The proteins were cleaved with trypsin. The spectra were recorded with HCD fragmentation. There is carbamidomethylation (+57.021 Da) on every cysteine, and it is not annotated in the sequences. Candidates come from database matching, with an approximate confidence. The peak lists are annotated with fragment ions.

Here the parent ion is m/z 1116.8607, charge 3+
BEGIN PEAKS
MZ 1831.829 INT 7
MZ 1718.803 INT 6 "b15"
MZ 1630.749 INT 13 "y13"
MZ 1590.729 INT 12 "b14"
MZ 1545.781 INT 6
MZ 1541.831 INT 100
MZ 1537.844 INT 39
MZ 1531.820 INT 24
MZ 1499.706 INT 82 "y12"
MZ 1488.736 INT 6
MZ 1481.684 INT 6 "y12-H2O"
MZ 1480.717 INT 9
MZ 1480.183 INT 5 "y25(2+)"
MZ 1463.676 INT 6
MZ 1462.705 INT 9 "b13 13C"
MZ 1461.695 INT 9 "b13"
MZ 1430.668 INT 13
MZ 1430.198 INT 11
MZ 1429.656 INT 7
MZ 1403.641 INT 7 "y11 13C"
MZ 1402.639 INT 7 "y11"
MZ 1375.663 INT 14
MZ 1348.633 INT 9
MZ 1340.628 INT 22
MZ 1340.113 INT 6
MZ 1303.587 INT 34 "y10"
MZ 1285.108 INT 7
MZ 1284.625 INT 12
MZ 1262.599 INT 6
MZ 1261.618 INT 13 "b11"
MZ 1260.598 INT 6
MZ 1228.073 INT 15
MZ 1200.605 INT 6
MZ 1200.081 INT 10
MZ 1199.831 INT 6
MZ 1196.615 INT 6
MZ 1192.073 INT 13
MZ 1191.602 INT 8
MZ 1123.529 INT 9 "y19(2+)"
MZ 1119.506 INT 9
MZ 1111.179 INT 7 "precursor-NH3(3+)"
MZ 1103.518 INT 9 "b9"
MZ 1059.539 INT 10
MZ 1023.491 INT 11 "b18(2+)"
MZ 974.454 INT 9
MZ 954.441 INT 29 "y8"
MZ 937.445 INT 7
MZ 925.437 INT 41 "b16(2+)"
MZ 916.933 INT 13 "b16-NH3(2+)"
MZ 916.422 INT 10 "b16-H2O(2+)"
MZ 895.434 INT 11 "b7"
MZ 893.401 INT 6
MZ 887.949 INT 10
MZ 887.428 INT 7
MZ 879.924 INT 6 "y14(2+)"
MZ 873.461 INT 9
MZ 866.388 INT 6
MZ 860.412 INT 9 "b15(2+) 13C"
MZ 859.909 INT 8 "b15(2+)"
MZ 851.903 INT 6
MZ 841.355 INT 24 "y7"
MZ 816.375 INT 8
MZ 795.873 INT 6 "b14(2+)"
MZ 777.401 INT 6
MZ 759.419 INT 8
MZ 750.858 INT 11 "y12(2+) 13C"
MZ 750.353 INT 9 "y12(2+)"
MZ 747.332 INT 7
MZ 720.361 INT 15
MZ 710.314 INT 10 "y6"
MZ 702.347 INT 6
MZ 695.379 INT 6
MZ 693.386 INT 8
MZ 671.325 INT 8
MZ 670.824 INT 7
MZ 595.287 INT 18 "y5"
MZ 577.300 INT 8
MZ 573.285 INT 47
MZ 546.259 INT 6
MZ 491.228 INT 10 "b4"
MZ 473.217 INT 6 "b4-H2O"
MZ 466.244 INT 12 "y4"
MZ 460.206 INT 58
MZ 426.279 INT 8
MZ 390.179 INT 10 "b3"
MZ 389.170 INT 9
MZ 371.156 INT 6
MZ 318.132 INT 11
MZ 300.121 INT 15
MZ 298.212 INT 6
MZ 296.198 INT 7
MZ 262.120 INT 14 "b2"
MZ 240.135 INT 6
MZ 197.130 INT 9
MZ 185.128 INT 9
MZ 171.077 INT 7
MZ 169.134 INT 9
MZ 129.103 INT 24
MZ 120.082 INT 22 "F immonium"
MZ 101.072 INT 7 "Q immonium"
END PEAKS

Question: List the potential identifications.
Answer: {"FNQTYQLAHGTAEEKMPVWYIMDEFGSR": "almost certain, 99%"}

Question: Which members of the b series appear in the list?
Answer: b2, b3, b4, b7, b9, b11, b13, b14, b15, b16 and b18.

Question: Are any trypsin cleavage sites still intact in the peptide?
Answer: 1 in total, after K15.

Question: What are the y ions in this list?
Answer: y4, y5, y6, y7, y8, y10, y11, y12, y13, y14, y19 and y25.

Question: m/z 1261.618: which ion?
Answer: The ion at m/z 1261.618 is b11, corresponding to the first 11 residues (FNQTYQLAHGT), charge 1+.